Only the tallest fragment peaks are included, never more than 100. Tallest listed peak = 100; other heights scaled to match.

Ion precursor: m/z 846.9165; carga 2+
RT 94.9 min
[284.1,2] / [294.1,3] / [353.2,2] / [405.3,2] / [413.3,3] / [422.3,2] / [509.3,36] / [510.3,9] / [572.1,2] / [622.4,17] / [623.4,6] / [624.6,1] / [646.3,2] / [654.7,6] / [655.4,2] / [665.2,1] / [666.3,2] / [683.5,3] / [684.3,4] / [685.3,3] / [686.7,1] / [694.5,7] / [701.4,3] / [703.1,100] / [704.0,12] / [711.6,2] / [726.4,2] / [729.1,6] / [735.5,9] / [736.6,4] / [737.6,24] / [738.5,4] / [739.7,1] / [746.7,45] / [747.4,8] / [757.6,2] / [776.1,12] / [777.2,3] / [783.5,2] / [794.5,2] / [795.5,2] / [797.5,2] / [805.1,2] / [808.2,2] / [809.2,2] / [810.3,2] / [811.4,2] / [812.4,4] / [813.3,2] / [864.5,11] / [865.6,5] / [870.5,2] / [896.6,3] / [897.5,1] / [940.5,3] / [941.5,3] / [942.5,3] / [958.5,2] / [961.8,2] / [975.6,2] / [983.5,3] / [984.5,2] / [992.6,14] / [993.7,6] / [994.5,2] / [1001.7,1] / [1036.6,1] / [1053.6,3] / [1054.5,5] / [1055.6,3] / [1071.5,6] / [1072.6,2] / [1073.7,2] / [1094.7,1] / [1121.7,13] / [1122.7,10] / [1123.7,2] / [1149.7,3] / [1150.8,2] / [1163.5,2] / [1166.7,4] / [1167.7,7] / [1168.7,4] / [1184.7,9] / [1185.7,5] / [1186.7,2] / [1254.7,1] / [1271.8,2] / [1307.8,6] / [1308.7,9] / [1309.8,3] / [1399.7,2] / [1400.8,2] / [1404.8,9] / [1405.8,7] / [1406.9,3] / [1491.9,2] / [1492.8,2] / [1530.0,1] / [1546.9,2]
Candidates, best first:
1) SNSPWEQEIISQFK: near certain
Modifications: none; Formula: C76H113N19O25; Calculated monoisotopic mass: 1691.8155 Da; Mass error: +1.7 ppm; Protein: Uncharacterized protein (mhp493, Q600G2); Position in protein: 777-790; Neutral mass: 1691.818 Da; Termini: one end was not made by the enzyme
Matched peaks:
y2: 294.1
y3-NH3: 405.3
y3: 422.3
y4: 509.3
y4 isotope: 510.3
y5: 622.4
y5 isotope: 623.4
b6-H2O: 683.5
b6-NH3: 684.3
b6: 701.4
y11++: 703.1
y6: 735.5
y6 isotope: 736.6
y12-H2O++: 737.6
y12++: 746.7
b7-H2O: 811.4
b7-NH3: 812.4
b7-NH3 isotope: 813.3
y7: 864.5
y7 isotope: 865.6
b8-H2O: 940.5
y8-NH3: 975.6
y8: 992.6
y8 isotope: 993.7
b9-H2O: 1053.6
b9-NH3: 1054.5
b9-NH3 isotope: 1055.6
b9: 1071.5
b9 isotope: 1072.6
y9: 1121.7
y9 isotope: 1122.7
b10-H2O: 1166.7
b10-NH3: 1167.7
b10-NH3 isotope: 1168.7
b10: 1184.7
b10 isotope: 1185.7
y10: 1307.8
b12: 1399.7
b12 isotope: 1400.8
y11: 1404.8
y11 isotope: 1405.8

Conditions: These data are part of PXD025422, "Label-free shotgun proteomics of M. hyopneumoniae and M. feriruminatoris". The study's record names Mesomycoplasma hyopneumoniae 232 and Mycoplasma feriruminatoris. Experimental condition: strain: 232; material: cells; medium: Hayflick medium without glucose with 0.5% sodium pyruvate; time: 48 h growth. The proteins underwent trypsin digestion. Instrument: LTQ Orbitrap Velos (fragmentation by CID). Fragment m/z values are accurate only to about 0.5.